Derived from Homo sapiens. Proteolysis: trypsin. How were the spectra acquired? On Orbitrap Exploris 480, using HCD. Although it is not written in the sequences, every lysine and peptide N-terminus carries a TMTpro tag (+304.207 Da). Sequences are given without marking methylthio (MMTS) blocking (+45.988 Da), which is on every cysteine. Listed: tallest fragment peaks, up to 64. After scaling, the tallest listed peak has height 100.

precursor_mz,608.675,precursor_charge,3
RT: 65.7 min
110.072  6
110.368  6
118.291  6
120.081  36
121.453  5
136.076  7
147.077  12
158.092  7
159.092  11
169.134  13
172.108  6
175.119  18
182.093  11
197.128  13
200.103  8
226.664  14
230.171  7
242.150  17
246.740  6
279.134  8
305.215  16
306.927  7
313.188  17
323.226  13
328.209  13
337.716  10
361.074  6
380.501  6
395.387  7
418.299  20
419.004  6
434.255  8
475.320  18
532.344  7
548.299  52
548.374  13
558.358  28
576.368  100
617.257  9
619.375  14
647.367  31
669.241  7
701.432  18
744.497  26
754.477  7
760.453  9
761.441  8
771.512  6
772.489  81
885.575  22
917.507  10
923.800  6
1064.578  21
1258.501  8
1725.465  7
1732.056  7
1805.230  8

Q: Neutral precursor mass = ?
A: That works out to 1823.003 Da: (m/z − 1.00728) × 3.

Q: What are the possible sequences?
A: ENVIFTDVNSILR
Match probability: 99%
Lower-ranked matches: none

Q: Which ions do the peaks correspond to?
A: 120.081 [imm F], 158.092 [y1-NH3], 175.119 [y1], 305.215 [cleaved tag], 434.255 [b1], 548.299 [b2], 619.375 [a3], 647.367 [b3], 701.432 [y6], 760.453 [b4], 917.507 [y8], 1064.578 [y9]